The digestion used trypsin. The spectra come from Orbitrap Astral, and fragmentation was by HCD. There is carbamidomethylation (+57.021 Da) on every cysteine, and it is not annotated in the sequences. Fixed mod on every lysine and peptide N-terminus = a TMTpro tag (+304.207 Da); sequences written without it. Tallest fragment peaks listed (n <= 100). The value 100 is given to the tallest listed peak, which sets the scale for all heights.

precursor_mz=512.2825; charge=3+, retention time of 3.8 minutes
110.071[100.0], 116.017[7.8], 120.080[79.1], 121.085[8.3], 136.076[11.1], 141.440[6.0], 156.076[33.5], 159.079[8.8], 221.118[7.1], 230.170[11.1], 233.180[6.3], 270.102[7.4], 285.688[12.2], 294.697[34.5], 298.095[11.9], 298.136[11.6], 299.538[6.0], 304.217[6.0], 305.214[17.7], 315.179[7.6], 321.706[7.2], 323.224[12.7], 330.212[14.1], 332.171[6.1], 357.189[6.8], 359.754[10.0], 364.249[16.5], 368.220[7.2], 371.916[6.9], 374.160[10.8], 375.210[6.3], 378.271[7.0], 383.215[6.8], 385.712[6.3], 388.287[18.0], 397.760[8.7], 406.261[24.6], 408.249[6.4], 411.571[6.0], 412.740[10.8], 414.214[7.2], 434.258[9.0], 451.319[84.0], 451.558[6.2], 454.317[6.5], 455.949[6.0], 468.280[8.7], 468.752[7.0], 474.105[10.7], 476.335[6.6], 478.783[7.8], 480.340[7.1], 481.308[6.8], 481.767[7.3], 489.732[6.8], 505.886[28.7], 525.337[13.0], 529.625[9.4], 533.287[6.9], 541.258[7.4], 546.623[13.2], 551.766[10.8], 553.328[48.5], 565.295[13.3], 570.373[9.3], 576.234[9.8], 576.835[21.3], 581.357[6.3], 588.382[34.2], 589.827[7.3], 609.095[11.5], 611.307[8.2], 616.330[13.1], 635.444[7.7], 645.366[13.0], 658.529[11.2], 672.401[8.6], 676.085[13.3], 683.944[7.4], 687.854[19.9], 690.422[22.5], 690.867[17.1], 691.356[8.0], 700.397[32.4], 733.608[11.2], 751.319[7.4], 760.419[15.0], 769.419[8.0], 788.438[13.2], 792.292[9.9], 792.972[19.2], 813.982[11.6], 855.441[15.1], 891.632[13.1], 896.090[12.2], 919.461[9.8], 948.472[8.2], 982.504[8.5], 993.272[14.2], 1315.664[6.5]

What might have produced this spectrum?
  TFFSCHK	fairly confident, 85%

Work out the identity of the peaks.
110.071	Imm-H
120.080	Imm-F
121.085	Imm-F iso1
294.697	y2^2+
305.214	whole tag
378.271	a1
406.261	b1
451.319	y1
525.337	a2
553.328	b2
565.295	y6^2+
588.382	y2
672.401	a3
700.397	b3
769.419	b4-H2O
982.504	y5